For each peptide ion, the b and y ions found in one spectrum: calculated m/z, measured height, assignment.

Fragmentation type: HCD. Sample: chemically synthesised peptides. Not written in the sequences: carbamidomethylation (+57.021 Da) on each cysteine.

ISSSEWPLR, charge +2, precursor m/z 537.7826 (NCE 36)
x=175.12 y=23 y1,
x=201.12 y=25 b2,
x=286.17 y=1 y4++,
x=288.20 y=3 y2,
x=385.26 y=54 y3,
x=571.34 y=81 y4,
x=700.38 y=18 y5,
x=787.41 y=28 y6,
x=874.44 y=87 y7,
x=961.47 y=100 y8